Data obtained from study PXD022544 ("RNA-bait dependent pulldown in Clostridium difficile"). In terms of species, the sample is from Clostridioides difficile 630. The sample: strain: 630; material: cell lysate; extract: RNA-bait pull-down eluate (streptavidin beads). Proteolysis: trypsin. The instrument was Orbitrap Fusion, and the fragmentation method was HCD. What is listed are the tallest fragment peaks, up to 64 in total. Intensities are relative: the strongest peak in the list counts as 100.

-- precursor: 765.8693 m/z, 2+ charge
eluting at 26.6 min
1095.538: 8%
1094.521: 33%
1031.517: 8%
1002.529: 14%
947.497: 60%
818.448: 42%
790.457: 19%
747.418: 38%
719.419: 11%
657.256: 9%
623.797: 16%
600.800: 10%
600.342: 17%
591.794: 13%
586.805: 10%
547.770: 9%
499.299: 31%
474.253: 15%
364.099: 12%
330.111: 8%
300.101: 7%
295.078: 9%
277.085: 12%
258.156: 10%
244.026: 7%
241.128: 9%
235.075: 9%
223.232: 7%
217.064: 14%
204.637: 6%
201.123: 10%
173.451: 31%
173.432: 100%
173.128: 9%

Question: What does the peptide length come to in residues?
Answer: 13 residues in total.

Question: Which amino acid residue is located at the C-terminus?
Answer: A, that is, alanine.

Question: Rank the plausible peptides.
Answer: TRIQTFAEM(ox)M(ox)SLA (confident, 99%)

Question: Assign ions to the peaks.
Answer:
- b2, 258.156
- b4, 499.299
- b5, 600.342
- b6, 747.418
- b7, 818.448
- b8, 947.497
- b8^2+, 474.253
- b9, 1094.521
- b9^2+, 547.770
- b2-NH3, 241.128
- a6, 719.419
- a7, 790.457
- SL-CO internal, 173.128
- SL internal, 201.123
- M(ox)S-H2O internal, 217.064
- M(ox)S internal, 235.075
- EM(ox) internal, 277.085
- M(ox)M(ox) internal, 295.078

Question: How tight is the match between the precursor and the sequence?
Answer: +1.5 ppm, based on a calculated m/z of 765.8682.

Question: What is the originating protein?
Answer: (R)-2-hydroxyisocaproyl-CoA dehydratase beta subunit (hadC, Q5U923), residues 363 to 375.